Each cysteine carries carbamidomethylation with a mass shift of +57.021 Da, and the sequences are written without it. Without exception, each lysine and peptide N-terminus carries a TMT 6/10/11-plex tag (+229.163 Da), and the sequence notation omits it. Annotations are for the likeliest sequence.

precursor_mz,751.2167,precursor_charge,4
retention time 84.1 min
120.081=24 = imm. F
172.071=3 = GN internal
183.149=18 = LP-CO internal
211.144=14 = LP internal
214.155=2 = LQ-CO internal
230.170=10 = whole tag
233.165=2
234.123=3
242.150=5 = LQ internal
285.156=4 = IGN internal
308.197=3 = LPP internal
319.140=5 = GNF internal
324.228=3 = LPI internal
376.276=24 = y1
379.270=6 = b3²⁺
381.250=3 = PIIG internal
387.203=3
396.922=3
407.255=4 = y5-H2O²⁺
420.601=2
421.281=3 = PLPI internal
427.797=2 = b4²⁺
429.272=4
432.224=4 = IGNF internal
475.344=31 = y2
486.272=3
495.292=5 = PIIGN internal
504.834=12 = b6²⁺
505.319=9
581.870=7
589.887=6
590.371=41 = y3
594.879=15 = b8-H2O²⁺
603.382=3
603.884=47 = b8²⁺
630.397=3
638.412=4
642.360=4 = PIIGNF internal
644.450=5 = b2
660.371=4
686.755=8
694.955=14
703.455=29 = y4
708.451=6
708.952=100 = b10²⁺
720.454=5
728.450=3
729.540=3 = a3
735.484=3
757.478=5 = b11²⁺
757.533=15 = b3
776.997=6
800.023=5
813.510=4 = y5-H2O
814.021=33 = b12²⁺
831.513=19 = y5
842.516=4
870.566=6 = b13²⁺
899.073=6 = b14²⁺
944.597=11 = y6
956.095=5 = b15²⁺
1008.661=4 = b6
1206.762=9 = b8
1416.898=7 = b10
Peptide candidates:
#1 GKLPPGPTPLPIIGNFLQIDVK (prob. 99%)
PTMs: only the fixed ones
Formula: C134[13C]12H240N29[15N]3O34
Monoisotopic mass: 3000.8348 Da
Precursor error: +1.0 ppm
Intensity explained: 83%
Cleavages seen: 17 of 21
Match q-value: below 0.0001
From protein: Cytochrome P450 2C29 (Cyp2c29, Q64458)
Residues: 27-48
Protein's organism: Mus musculus
Precursor neutral mass: 3000.838 Da

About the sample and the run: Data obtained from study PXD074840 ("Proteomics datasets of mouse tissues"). Sample organism: Mus musculus. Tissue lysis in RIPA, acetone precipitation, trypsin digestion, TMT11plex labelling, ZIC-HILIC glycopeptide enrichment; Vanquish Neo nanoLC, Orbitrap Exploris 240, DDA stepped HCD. Sample conditions: strain: C57BL/6N; sex: male and female mixed in TMT set. The digest was prepared with trypsin. Which instrument and fragmentation? Orbitrap Exploris 240 and HCD.